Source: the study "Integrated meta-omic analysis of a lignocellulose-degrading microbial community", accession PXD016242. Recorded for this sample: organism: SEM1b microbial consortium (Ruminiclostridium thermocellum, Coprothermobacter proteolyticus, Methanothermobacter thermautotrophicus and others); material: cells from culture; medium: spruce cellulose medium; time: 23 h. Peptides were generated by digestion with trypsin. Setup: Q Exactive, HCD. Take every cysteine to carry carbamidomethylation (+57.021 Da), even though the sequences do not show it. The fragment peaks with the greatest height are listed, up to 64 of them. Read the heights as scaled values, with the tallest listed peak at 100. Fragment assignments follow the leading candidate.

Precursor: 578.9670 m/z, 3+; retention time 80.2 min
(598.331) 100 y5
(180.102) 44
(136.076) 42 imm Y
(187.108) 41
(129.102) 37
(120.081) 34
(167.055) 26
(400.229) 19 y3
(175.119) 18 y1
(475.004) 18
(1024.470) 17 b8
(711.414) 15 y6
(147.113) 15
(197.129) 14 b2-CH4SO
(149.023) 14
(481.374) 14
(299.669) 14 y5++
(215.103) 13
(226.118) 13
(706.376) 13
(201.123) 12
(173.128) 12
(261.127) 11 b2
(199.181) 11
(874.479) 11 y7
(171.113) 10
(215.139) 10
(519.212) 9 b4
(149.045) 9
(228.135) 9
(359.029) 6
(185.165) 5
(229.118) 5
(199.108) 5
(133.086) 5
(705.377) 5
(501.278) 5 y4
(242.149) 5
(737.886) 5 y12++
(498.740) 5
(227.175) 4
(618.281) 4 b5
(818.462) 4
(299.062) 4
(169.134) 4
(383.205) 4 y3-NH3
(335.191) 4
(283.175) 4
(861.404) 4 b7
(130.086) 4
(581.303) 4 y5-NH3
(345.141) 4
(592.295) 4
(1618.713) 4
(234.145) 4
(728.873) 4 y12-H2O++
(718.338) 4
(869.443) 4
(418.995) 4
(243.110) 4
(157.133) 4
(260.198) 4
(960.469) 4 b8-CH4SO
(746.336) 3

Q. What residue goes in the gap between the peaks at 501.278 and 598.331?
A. The match is proline (P): gap 97.053, residue mass 97.053.

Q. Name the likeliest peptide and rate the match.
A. LM(ox)EEVDKYIPTPQR (very strong)

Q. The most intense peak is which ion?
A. The peak at m/z 598.331 is assigned to y5, which represents the last 5 residues (PTPQR), charge 1+.

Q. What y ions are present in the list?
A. y1, y3, y4, y5, y6, y7 and y12.